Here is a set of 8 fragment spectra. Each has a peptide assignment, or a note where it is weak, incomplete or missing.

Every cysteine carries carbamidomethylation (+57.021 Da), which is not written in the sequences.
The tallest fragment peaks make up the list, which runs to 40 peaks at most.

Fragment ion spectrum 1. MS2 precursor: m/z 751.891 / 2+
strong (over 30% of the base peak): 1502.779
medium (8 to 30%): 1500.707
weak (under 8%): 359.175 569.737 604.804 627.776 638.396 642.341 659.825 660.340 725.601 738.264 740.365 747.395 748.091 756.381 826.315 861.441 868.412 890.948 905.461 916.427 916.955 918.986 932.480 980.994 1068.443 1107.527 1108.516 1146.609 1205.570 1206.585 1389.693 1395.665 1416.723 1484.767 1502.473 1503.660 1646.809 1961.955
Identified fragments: y5 (747.40); y6 +N (861.44); y7 +A (932.48); y8 +K[hydroxyisobutyryl] (1146.61); y10^2 +GD (659.83); y11 +A (1389.69); b6 (642.34); b7 +N (756.38); prec (1502.78)
Call: LAGDK[hydroxyisobutyryl]ANSWWLR
Certainty: 40%
Alternatives: none in contention
Measured neutral mass: 1501.767 Da

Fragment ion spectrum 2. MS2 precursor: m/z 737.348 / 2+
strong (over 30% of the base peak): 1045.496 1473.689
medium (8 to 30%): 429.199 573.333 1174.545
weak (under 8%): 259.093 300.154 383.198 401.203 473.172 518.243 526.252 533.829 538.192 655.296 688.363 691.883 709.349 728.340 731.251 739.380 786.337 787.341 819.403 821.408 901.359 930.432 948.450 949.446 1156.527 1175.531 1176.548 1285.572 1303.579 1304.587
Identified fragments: y4 (573.33); y5 +D (688.36); y6 +M (819.40); y7 +E (948.45); y8 +P (1045.50); y9 +E (1174.55); y10 +E (1303.58); b3 +GLE (300.15); b4 +E (429.20); b5 +P (526.25); b6 +E (655.30); b7 +M (786.34); b8 +D (901.36); y6-H2O^2 (401.20); y7-H2O (930.43); y9-H2O (1156.53); y10-H2O (1285.57); prec-H2O^2 (728.34); prec (1473.69); internal EE (259.09); internal PEMD (473.17)
Call: GLEEPEMDPK[hydroxyisobutyryl]SR
Certainty: 90%
Alternatives: none in contention
Modified residues: hydroxyisobutyrylation on K10 | Calculated monoisotopic mass: 1472.6817 Da | Intensity explained: 91% | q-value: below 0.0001 | Measured neutral mass: 1472.681 Da

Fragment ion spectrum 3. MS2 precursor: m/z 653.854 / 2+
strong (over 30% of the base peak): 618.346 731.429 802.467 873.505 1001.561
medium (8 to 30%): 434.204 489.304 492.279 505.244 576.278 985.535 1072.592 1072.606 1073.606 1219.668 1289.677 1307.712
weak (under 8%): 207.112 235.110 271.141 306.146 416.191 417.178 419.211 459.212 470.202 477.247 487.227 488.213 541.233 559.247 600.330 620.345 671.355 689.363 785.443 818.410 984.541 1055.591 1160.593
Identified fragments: y3 +K[hydroxyisobutyryl]QK (489.30); y4 +E (618.35); y5 +I (731.43); y6 +A (802.47); y7 +A (873.51); y8 +Q (1001.56); y9 +A (1072.61); y10 +F (1219.67); b2 +SF (235.11); b3 +A (306.15); b4 +Q (434.20); b5 +A (505.24); b6 +A (576.28); b7 +I (689.36); b8 +E (818.41); b10 +K[hydroxyisobutyryl]Q (1160.59); y4-H2O (600.33); y6-NH3 (785.44); y8-NH3 (984.54); y8-H2O^2 (492.28); b4-H2O (416.19); b4-NH3 (417.18); b5-H2O (487.23); b5-NH3 (488.21); b6-NH3 (559.25); b7-H2O (671.36); a2 (207.11); a5 (477.25); internal AQA (271.14); y9 13C (1073.61)
Call: SFAQAAIEK[hydroxyisobutyryl]QK
Certainty: 90%
Alternatives: none in contention
Modified residues: hydroxyisobutyrylation on K9 | Calculated monoisotopic mass: 1305.6929 Da | Intensity explained: 85% | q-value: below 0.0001 | Measured neutral mass: 1305.693 Da

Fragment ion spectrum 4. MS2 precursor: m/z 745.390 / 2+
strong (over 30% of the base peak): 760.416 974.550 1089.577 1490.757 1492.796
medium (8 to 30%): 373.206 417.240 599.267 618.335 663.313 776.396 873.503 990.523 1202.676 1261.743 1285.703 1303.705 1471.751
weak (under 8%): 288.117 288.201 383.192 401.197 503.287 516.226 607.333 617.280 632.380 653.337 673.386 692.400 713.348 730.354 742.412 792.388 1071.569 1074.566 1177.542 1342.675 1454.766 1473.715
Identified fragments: y2 +IR (288.20); y3 +E (417.24); y5 +EK[hydroxyisobutyryl] (760.42); y6 +I (873.50); y7 +T (974.55); y8 +D (1089.58); y9 +I (1202.68); y10 +T (1303.71); b3 +ADT (288.12); b4 +I (401.20); b5 +D (516.23); b6 +T (617.28); b7 +I (730.35); y5-H2O (742.41); y8-H2O (1071.57); y10-H2O (1285.70); b4-H2O (383.19); b6-H2O (599.27); a4 (373.21)
Call: ADTIDTIEK[hydroxyisobutyryl]EIR
Certainty: 90%
Alternatives: none in contention
Modified residues: hydroxyisobutyrylation on K9 | Calculated monoisotopic mass: 1488.7672 Da | Intensity explained: 49% | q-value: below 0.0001 | Measured neutral mass: 1488.765 Da

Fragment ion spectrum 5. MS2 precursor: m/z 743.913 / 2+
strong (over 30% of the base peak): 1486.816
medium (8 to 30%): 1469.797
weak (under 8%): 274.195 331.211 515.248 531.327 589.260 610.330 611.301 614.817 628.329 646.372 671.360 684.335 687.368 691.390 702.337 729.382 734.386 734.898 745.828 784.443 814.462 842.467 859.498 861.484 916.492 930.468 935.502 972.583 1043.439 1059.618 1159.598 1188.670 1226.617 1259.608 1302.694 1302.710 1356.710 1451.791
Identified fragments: y3 +GVR (331.21); y5 +SL (531.33); y7 +K[hydroxyisobutyryl]N (859.50); y8 +L (972.58); y9 +S (1059.62); y10 +E (1188.67); y11 +N (1302.69); y12^2 +A (687.37); b5 (515.25); b6 +L (628.33); b7 +K[hydroxyisobutyryl] (842.47); y12-NH3 (1356.71); b6-H2O (610.33); b6-NH3 (611.30); prec-H2O^2 (734.90); prec (1486.82)
Call: IANESLK[hydroxyisobutyryl]NSLGVR
Certainty: 90%
Alternatives: none in contention
Modified residues: hydroxyisobutyrylation on K7 | Calculated monoisotopic mass: 1485.8151 Da | Intensity explained: 75% | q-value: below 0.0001 | Measured neutral mass: 1485.811 Da

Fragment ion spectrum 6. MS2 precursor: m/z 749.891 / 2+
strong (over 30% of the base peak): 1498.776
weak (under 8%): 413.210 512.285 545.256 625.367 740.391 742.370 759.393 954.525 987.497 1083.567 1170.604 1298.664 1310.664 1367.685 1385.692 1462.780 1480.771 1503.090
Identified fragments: y4 (413.21); y5 +V (512.29); y6 +I (625.37); y7 +D (740.39); y8 +K[hydroxyisobutyryl] (954.53); y9 +E (1083.57); y10 +S (1170.60); y12 +GA (1298.66); y13 +S (1385.69); b6 (545.26); b7 +K[hydroxyisobutyryl] (759.39); b9 +DI (987.50); b12 +VHS (1310.66); b13 +G (1367.69); b7-NH3 (742.37); prec (1498.78)
Call: ISGASEK[hydroxyisobutyryl]DIVHSGL
Certainty: 90%
Alternatives: none in contention
Modified residues: hydroxyisobutyrylation on K7 | Calculated monoisotopic mass: 1497.7675 Da | Intensity explained: 94% | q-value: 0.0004 | Measured neutral mass: 1497.767 Da

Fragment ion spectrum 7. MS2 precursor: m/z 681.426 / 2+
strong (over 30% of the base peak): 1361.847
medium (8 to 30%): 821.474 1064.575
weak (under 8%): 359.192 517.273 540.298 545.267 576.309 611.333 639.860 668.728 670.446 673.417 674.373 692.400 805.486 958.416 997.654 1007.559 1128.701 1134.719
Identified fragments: y6 (670.45); y8 +IK[hydroxyisobutyryl] (997.65); y9 +H (1134.72); b6 (692.40); b7 +L (805.49); b10 +PLL (1128.70)
Call: AGVHIK[hydroxyisobutyryl]LPLLSK
Certainty: 40%
Alternatives: none in contention
Measured neutral mass: 1360.837 Da

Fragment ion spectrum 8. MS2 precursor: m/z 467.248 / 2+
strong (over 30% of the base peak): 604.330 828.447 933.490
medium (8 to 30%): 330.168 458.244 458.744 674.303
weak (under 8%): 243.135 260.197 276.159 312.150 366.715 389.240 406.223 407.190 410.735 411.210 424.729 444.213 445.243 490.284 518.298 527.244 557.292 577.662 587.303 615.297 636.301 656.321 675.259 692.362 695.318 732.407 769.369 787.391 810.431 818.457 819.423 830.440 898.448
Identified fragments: y2 +LK (260.20); y3 +E (389.24); y4 +T (490.28); y5 +N (604.33); y6 +K[hydroxyisobutyryl] (818.46); b2 +DK[hydroxyisobutyryl] (330.17); b3 +N (444.21); b5 +TE (674.30); b6 +L (787.39); y5-NH3 (587.30); b2-H2O (312.15); b4-H2O (527.24); b6-H2O (769.37); prec-H2O^2 (458.24); prec (933.49); internal EL (243.14)
Call: DK[hydroxyisobutyryl]NTELK
Certainty: 90%
Alternatives: none in contention
Modified residues: hydroxyisobutyrylation on K2 | Calculated monoisotopic mass: 932.4815 Da | Intensity explained: 71% | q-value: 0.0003 | Measured neutral mass: 932.481 Da

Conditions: In terms of species, the sample is from Mus musculus. Cleavage enzyme: trypsin. MS/MS acquired on timsTOF Pro. Fragments with a clear isotope pattern were recalculated as singly charged ions.